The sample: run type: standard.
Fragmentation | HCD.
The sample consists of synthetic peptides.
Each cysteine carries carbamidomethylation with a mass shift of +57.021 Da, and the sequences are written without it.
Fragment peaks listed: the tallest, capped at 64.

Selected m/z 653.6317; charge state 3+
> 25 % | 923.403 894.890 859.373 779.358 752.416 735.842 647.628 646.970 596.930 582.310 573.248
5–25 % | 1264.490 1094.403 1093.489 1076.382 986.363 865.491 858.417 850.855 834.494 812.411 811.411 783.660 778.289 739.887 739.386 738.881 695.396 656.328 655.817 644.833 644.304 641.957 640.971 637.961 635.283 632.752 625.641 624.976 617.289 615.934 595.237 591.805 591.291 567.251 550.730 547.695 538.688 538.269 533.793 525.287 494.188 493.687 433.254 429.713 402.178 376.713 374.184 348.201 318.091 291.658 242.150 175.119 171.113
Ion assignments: 175.12 is y1, 525.29 is y4, 582.31 is y5, 291.66 is y5^2+, 695.40 is y6, 348.20 is y6^2+, 752.42 is y7, 376.71 is y7^2+, 865.49 is y8, 433.25 is y8^2+, 533.79 is y10^2+, 655.82 is y12^2+, 735.84 is y13^2+, 779.36 is y14^2+, 859.37 is y15^2+, 573.25 is y15^3+, 894.89 is y16^2+, 596.93 is y16^3+, 923.40 is y17^2+, 615.93 is y17^3+, 171.11 is b2, 242.15 is b3, 402.18 is b4, 778.29 is b7, 1094.40 is b10, 1264.49 is b12, 850.86 is y15-17^2+, 1076.38 is b10-18, 374.18 is a4, 647.63 is parent-18^3+
Top candidate: LGACSCEDNSLGLGVNHR
Confidence in the match: 0.99
Next best: none
Modified residues: only the fixed ones
Calculated monoisotopic mass: 1957.8734 Da
Measured neutral mass: 1957.873 Da
Residues whose order the peaks leave open: N9-S10, V15-H17